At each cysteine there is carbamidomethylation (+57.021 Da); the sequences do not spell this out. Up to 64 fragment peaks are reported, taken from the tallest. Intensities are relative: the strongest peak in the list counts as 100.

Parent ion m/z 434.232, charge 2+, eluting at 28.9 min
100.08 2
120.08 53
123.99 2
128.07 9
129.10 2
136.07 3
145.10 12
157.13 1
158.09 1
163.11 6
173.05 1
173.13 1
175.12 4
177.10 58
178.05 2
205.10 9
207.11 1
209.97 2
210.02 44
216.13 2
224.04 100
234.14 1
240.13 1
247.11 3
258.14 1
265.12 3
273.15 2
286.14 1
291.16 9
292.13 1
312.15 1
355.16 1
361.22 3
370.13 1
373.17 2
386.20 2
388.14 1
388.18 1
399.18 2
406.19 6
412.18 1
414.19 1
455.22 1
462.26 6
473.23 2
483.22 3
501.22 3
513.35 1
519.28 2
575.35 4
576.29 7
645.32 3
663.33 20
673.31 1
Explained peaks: 175.12 y1 | 361.22 y3 | 462.26 y4 | 575.35 y5 | 406.19 b3 | 158.09 y1-NH3 | 388.18 b3-H2O | 265.12 a2 | 136.07 imm(Y)
Call: EYLTSVR, probability 90%
Formula: C38H62N10O13 | Backbone bonds with an ion: 4 of 6 | Residues whose order the peaks leave open: E1-Y2, S5-V6

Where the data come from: Digestion protease: trypsin. Instrument used: Q Exactive HF-X.